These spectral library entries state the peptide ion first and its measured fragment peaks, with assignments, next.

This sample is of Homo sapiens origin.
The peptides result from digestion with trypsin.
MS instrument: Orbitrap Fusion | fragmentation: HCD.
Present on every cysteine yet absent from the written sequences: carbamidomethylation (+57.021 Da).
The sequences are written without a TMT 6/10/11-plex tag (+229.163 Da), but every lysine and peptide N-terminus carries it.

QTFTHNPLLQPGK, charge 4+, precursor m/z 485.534
```text
120.0804 / 31 immonium F
136.0753 / 14
167.0815 / 4
175.1185 / 30
183.1475 / 5
195.0759 / 10
217.1322 / 7
226.2536 / 15
226.2860 / 18
230.1695 / 45 tag ion
240.0962 / 6
262.1588 / 5
265.6795 / 14 y3^2+
271.1764 / 4
285.1839 / 6
285.6761 / 9
317.2021 / 14
317.6765 / 4
341.1926 / 7
376.2191 / 5
376.2746 / 59 y1
377.2321 / 4
381.2014 / 5
388.2751 / 9
408.7278 / 8
416.2699 / 53 y2-NH3
422.7279 / 21 b5^2+
433.2973 / 21 y2
448.2788 / 7
459.3122 / 34
470.7414 / 5 b6-H2O^2+
479.7502 / 64 b6^2+
517.2712 / 10
519.3096 / 17
523.3110 / 16
528.2770 / 22 b7^2+
530.3497 / 31 y3
535.3425 / 18
562.3260 / 6
563.3373 / 100
570.3461 / 16
584.8115 / 6 b8^2+
587.3699 / 13
593.3423 / 7
634.3356 / 8
641.3817 / 7 y4-NH3
648.4222 / 7
651.3656 / 8
654.3766 / 4
664.3389 / 15
676.4210 / 33
681.3758 / 12
682.3754 / 23
698.4024 / 9
707.3859 / 12 b4
708.3798 / 4
716.4113 / 5
740.4045 / 6
795.4396 / 6
805.4652 / 16
811.4443 / 7
812.4423 / 19
844.4601 / 5 b5
958.4877 / 4 b6
```
P(correct): 0.99